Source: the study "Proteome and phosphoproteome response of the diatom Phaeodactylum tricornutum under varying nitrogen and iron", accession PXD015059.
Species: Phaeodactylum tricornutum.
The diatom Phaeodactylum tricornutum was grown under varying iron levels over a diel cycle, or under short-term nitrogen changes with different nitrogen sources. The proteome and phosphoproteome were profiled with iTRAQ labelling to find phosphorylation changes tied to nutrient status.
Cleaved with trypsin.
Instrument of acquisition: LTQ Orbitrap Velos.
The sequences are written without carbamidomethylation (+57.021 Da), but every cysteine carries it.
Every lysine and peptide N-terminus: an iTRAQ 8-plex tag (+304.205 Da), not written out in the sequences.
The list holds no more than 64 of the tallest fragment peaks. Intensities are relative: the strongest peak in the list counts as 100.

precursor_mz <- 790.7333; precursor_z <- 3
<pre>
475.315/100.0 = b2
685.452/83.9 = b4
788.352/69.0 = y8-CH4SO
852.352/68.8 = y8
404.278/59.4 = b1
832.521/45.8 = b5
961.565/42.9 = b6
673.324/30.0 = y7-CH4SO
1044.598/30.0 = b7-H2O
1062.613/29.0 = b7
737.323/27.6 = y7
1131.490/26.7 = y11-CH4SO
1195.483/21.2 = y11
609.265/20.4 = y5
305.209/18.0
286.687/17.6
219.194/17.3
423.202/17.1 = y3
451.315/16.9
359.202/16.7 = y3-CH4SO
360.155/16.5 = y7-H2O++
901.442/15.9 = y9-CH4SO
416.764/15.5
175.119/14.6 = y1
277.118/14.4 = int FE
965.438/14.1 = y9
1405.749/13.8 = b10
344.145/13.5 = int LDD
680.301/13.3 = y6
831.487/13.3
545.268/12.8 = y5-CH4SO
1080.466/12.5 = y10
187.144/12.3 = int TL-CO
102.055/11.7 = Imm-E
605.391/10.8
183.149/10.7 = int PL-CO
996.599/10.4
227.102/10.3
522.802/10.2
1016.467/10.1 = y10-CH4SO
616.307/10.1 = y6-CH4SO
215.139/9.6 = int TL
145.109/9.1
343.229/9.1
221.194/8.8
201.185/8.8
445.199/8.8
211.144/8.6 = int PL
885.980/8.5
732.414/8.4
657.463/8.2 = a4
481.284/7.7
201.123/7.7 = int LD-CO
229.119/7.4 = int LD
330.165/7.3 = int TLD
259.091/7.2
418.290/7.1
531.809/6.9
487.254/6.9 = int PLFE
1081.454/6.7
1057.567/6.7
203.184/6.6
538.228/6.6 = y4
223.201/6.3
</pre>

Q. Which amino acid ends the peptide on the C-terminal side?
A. Arginine (R)

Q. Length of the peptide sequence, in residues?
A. 19 residues.

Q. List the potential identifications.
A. VAPLFETLDDLN[+0.9840]GAADTM[+15.9949]R, very strong, 99%

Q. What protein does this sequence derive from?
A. phosphoenolpyruvate carboxylase (ptpepc2, F1SXA2), residues 627 to 645.

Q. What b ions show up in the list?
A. b1, b2, b4, b5, b6, b7 and b10.

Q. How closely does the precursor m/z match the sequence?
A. Referenced to the computed m/z of 790.7315, the error is +2.2 ppm.

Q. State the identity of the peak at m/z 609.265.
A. mz=609.265; ion=y5; description=the last 5 residues (ADTMR), charge 1+